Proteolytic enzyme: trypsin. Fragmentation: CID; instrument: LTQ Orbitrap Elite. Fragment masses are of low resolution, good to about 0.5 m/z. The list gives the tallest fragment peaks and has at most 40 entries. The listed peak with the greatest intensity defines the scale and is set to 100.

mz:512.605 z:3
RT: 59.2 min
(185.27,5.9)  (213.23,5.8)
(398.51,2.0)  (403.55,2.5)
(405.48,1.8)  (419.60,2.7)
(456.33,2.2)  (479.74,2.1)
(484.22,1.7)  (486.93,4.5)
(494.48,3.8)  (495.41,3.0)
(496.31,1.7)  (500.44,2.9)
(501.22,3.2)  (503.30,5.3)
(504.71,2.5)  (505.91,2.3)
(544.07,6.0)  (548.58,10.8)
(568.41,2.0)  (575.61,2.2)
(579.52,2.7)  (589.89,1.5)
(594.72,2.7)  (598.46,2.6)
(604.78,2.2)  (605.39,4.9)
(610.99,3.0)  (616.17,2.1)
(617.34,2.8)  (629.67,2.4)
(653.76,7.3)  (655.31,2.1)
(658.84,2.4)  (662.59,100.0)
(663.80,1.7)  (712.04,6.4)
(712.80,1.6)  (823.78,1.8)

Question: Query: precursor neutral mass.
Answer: A neutral mass of 1534.793 Da follows from (m/z − 1.00728) × 3.

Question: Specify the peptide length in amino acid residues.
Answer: 14 residues long.

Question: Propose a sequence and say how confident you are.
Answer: IVDLPDHIEVNSGK
Posterior probability: 0.98
Alternatives: none close

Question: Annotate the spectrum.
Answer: 504.71 y5+, 548.58 y10++, 662.59 y12++

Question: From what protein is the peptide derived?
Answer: Angiopoietin-1 receptor (TEK, Q02763), residues 352 to 365.

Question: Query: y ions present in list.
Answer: y5, y10 and y12.